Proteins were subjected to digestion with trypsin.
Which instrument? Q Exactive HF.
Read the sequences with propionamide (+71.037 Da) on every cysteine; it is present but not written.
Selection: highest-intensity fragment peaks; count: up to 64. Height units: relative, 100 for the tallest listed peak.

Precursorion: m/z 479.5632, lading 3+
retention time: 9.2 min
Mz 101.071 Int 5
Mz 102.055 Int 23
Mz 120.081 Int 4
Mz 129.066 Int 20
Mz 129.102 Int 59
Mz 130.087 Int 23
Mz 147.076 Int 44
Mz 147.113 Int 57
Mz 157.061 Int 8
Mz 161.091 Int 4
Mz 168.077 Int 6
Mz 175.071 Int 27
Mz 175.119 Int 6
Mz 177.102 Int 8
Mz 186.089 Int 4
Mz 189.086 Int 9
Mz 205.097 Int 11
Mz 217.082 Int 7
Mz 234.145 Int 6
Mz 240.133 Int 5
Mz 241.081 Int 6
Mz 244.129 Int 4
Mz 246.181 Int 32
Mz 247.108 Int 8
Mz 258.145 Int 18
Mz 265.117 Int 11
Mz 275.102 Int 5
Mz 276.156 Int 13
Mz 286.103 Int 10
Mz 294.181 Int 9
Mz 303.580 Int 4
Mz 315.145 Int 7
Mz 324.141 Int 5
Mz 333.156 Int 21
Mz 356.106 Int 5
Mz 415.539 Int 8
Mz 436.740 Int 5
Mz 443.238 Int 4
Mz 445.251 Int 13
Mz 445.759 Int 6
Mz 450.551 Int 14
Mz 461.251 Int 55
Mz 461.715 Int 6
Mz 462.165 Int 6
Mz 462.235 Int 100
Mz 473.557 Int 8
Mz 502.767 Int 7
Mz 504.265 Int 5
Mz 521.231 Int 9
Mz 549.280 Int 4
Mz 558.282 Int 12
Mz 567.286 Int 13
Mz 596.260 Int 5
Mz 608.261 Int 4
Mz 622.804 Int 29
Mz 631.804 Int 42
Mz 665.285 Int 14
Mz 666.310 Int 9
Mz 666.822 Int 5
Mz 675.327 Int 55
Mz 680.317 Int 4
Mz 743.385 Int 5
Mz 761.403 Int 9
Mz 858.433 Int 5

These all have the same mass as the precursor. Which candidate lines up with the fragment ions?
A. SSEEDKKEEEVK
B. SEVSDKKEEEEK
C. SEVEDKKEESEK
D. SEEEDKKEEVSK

A: SSEEDKKEEEVK.

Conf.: 0.99
Fragment annotation: 102.055 immonium E, 129.102 y1-H2O+, 130.087 y1-NH3+, 147.076 a2+, 147.113 y1+, 157.061 b2-H2O+, 175.071 b2+, 189.086 int SE-CO, 217.082 int SE, 240.133 int KE-H2O, 244.129 int DK, 246.181 y2+, 258.145 int KE, 286.103 b3-H2O+, 436.740 y7-NH3++, 445.251 y7++, 450.551 y11+++, 473.557 parent-H2O+++, 502.767 y8++, 504.265 y4+, 558.282 y9-H2O++, 567.286 y9++, 596.260 b10++, 622.804 y10-H2O++, 631.804 y10++, 675.327 y11++, 743.385 y6-H2O+, 761.403 y6+